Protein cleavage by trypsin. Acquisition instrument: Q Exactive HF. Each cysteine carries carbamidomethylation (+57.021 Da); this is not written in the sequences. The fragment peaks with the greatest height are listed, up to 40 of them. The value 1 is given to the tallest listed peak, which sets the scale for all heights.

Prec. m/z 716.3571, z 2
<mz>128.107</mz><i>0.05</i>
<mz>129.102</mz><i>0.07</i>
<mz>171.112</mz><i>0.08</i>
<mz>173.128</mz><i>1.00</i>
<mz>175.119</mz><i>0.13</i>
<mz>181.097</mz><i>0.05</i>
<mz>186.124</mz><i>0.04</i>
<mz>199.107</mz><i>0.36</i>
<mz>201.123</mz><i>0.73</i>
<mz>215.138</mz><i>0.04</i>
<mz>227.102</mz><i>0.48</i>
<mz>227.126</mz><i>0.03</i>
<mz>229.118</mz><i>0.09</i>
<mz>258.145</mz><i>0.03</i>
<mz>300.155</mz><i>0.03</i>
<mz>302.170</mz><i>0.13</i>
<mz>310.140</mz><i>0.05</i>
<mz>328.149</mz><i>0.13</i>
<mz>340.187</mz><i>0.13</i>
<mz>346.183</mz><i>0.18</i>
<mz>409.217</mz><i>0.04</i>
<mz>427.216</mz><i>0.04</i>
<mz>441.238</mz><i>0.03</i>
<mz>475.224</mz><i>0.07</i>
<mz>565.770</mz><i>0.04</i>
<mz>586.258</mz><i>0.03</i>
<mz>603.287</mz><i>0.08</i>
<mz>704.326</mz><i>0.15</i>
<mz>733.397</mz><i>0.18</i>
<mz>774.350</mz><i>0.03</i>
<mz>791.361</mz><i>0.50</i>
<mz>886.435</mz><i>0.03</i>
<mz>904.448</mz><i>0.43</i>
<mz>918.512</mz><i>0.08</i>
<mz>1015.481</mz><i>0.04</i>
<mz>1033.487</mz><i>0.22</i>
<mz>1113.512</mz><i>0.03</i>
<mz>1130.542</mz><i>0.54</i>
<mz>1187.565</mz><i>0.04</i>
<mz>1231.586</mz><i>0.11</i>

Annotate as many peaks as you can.
y1 +R at 175.119, y3 +GN at 346.183, y4 +E at 475.224, y5 +Q at 603.287, y6 +T at 704.326, y7 +S at 791.361, y8 +L at 904.448, y9 +E at 1033.487, y10 +P at 1130.542, y10++ at 565.770, y11 +T at 1231.586, b2 +TV at 201.123, b3 +T at 302.170, y5-NH3 at 586.258, y8-H2O at 886.435, y9-H2O at 1015.481, y10-NH3 at 1113.512, a2 at 173.128, int(TP-CO) at 171.112, int(TP-H2O) at 181.097, int(TP) at 199.107, int(PE) at 227.102, int(TPE-H2O) at 310.140, int(TPE) at 328.149, int(PEL) at 340.187, int(VTPE) at 427.216

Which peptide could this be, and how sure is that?
TVTPELSTQEGNR
Est. probability: 0.99

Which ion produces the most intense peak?
The m/z 173.128 peak is a2, meaning the first 2 residues (TV), charge 1+, minus CO.

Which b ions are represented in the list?
b2 and b3.